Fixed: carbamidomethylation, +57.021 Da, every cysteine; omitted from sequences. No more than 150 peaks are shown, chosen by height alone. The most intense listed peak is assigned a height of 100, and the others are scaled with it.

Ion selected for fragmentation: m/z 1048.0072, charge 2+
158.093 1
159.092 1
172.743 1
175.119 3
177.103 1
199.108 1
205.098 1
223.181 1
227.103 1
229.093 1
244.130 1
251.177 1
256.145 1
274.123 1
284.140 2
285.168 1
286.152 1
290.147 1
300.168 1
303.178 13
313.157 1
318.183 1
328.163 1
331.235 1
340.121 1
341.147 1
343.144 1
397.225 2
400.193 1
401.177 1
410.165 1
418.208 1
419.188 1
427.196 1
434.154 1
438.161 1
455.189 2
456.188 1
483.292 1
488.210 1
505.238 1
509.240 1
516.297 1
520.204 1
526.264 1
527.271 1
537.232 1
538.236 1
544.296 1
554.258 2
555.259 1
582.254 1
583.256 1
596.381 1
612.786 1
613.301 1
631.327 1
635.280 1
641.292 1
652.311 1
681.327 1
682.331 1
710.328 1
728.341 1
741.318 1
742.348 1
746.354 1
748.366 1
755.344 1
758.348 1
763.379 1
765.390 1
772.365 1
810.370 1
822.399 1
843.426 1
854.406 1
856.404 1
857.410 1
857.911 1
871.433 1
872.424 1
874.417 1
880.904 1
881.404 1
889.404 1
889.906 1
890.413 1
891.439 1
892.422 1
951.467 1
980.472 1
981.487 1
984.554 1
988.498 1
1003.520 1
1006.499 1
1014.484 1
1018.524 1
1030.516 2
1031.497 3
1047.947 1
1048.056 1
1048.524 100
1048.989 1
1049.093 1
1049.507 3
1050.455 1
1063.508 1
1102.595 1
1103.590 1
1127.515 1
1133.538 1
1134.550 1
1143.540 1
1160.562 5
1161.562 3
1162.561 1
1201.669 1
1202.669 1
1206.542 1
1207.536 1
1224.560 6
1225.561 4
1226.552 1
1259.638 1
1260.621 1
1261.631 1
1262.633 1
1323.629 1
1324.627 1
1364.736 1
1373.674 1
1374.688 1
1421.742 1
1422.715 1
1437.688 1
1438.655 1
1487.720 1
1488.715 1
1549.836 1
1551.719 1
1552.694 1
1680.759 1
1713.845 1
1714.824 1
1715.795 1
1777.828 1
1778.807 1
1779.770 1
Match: GFIPENNVPM(+15.99)GLEVYEDR
Confidence in the match: very likely, 85%
Modifications: oxidation on M10
Theoretical neutral mass: 2093.9728 Da
Precursor mass error: +12.9 ppm
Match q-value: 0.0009
Residues whose order the peaks leave open: G1-F2, G11-L12
Annotation:
y1-NH3	158.093
y1	175.119
a2	177.103
b2	205.098
y2	290.147
b3-H2O	300.168
b3	318.183
int NNV	328.163
int PEN	341.147
b4-H2O	397.225
y3-H2O	401.177
y3	419.188
int PENN	455.189
int PENN+i	456.188
b5-H2O	526.264
b5-H2O+i	527.271
int PENNV	554.258
int PENNV+i	555.259
y4	582.254
y4+i	583.256
y10²⁺	612.786
b6-NH3	641.292
y5	681.327
y5+i	682.331
y12-H2O²⁺	710.328
b7-NH3	755.344
b7	772.365
y6	810.370
b8-NH3	854.406
y15-CH4SO²⁺	857.410
y15-CH4SO²⁺+i	857.911
b8	871.433
y15-NH3²⁺	880.904
y15-NH3²⁺+i	881.404
y15²⁺	889.404
y15²⁺+i	889.906
y15²⁺+2i	890.413
b9-NH3	951.467
y8	980.472
y9-CH4SO	1063.508
y9	1127.515
y10-CH4SO	1160.562
y10-CH4SO+i	1161.562
y10-CH4SO+2i	1162.561
y10-H2O	1206.542
y10-H2O+i	1207.536
y10	1224.560
y10+i	1225.561
y11-CH4SO	1259.638
y11	1323.629
y11+i	1324.627
y12-CH4SO	1373.674
y12-CH4SO+i	1374.688
y13-CH4SO	1487.720
y13-CH4SO+i	1488.715
y13	1551.719
y14	1680.759
y15	1777.828

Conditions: Sample origin: Bombyx mori. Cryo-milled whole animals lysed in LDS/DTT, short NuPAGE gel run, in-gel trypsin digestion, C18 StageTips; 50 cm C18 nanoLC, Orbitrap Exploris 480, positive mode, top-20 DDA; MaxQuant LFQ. Sample conditions: material: whole animal; time: pupa, day 3 post-pupation; stage: pupa. Digestion enzyme: trypsin. These are HCD spectra acquired on Orbitrap Exploris 480.